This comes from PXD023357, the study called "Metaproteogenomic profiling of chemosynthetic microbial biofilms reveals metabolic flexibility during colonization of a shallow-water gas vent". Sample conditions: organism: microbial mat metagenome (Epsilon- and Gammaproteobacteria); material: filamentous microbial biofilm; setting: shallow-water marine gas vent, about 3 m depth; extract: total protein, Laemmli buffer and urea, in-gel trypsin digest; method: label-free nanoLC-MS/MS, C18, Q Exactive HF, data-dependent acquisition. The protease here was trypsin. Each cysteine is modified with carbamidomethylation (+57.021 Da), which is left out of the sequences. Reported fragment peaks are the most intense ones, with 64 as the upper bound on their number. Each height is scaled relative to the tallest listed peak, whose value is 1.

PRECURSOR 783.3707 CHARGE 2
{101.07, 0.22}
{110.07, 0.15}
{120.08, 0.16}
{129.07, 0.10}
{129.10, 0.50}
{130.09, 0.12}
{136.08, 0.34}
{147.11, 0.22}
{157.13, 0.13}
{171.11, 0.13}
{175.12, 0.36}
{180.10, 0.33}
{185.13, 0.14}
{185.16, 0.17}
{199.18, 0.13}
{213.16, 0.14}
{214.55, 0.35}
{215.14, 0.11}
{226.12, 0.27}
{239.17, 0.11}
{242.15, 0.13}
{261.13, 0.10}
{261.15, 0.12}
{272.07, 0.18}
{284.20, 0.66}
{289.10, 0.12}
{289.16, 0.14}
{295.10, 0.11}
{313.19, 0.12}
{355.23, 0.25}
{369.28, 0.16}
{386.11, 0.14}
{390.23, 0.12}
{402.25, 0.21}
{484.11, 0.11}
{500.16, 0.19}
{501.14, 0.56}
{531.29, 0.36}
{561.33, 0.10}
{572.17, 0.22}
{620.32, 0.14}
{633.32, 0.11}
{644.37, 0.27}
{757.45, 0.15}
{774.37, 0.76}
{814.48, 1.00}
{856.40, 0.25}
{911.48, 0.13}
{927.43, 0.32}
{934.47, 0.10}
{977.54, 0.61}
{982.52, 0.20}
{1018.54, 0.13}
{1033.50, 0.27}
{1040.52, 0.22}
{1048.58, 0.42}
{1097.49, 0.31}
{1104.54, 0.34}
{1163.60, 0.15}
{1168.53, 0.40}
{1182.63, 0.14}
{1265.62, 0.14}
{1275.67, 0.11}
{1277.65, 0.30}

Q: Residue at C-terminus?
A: Residue: arginine (R).

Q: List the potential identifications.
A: QCNDAYGLIEINR 99%

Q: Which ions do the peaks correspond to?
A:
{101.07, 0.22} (a_1)
{110.07, 0.15} (unknown)
{120.08, 0.16} (unknown)
{129.07, 0.10} (unknown)
{129.10, 0.50} (unknown)
{130.09, 0.12} (unknown)
{136.08, 0.34} (imm. Y)
{147.11, 0.22} (unknown)
{157.13, 0.13} (unknown)
{171.11, 0.13} (internal GL)
{175.12, 0.36} (y_1)
{180.10, 0.33} (unknown)
{185.13, 0.14} (unknown)
{185.16, 0.17} (unknown)
{199.18, 0.13} (unknown)
{213.16, 0.14} (unknown)
{214.55, 0.35} (unknown)
{215.14, 0.11} (unknown)
{226.12, 0.27} (unknown)
{239.17, 0.11} (unknown)
{242.15, 0.13} (unknown)
{261.13, 0.10} (unknown)
{261.15, 0.12} (unknown)
{272.07, 0.18} (b_2-NH3)
{284.20, 0.66} (internal GLI)
{289.10, 0.12} (b_2)
{289.16, 0.14} (y_2)
{295.10, 0.11} (unknown)
{313.19, 0.12} (unknown)
{355.23, 0.25} (unknown)
{369.28, 0.16} (unknown)
{386.11, 0.14} (b_3-NH3)
{390.23, 0.12} (unknown)
{402.25, 0.21} (y_3)
{484.11, 0.11} (unknown)
{500.16, 0.19} (b_4-H2O)
{501.14, 0.56} (b_4-NH3)
{531.29, 0.36} (y_4)
{561.33, 0.10} (unknown)
{572.17, 0.22} (b_5-NH3)
{620.32, 0.14} (unknown)
{633.32, 0.11} (unknown)
{644.37, 0.27} (y_5)
{757.45, 0.15} (y_6)
{774.37, 0.76} (p-H2O++)
{814.48, 1.00} (y_7)
{856.40, 0.25} (unknown)
{911.48, 0.13} (unknown)
{927.43, 0.32} (unknown)
{934.47, 0.10} (unknown)
{977.54, 0.61} (y_8)
{982.52, 0.20} (unknown)
{1018.54, 0.13} (unknown)
{1033.50, 0.27} (unknown)
{1040.52, 0.22} (unknown)
{1048.58, 0.42} (y_9)
{1097.49, 0.31} (unknown)
{1104.54, 0.34} (unknown)
{1163.60, 0.15} (y_10)
{1168.53, 0.40} (unknown)
{1182.63, 0.14} (unknown)
{1265.62, 0.14} (unknown)
{1275.67, 0.11} (unknown)
{1277.65, 0.30} (y_11)

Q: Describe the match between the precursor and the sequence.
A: The computed m/z is 783.3725; the error is therefore -2.3 ppm.

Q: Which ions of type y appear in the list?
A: y1, y2, y3, y4, y5, y6, y7, y8, y9, y10 and y11.